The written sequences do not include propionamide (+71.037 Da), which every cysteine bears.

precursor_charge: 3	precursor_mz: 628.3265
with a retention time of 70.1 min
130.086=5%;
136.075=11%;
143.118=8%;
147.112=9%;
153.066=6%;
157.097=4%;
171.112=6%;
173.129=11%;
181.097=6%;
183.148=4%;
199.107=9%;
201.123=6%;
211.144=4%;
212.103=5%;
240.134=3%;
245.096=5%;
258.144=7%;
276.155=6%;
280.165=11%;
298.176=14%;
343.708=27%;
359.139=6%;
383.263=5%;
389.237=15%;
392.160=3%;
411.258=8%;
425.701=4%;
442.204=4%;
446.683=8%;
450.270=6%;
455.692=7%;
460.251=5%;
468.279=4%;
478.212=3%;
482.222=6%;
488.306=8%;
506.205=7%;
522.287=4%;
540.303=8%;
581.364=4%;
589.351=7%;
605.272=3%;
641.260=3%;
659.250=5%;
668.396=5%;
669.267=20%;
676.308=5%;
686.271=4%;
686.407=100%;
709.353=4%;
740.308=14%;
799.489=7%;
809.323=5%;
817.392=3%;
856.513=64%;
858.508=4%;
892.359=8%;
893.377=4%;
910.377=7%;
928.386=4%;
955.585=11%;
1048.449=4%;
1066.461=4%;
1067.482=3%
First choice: GGPM[+15.9949]FYASTVGLPTVLEK (prob. 99%)
PTMs: oxidation on M4; Calculated mass: 1881.9546 Da; Error: +1.6 ppm; Share of listed intensity explained: 82%; Source protein: Peroxisomal bifunctional enzyme (EHHADH, A0AAA9SND8); Position in protein: 661-678; Species: Bos taurus; Residues whose order the peaks leave open: G1-P3, S8-T9
Fragment annotation: y1-NH3 130.086; Imm-Y 136.075; int(GL-CO) 143.118; y1 147.112; int(VG) 157.097; int(GL) 171.112; int(TV-CO) 173.129; int(PT-H2O) 181.097; int(LP-CO) 183.148; int(PT) 199.107; int(TV) 201.123; int(LP) 211.144; b3 212.103; int(PM[+15.9949]) 245.096; y2-H2O 258.144; y2 276.155; int(PTV-H2O) 280.165; int(PTV) 298.176; y6++ 343.708; b4 359.139; y3 389.237; int(PM[+15.9949]F) 392.160; int(LPTV) 411.258; b5-CH4SO 442.204; a5 478.212; y4 488.306; b5 506.205; int(PTVLE) 540.303; y5 589.351; b6-CH4SO 605.272; y6-H2O 668.396; b6 669.267; b7-CH4SO 676.308; y6 686.407; b7 740.308; y7 799.489; b8-H2O 809.323; y8 856.513; b9-H2O 910.377; b9 928.386; y9 955.585; b11-H2O 1066.461

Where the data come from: Source organism: Bos taurus. Sample details: strain: German Holstein; material: kidney cortex and medulla; medium: total mixed ration, 15% crude protein. enzyme=trypsin. What were the spectra measured on? Q Exactive HF.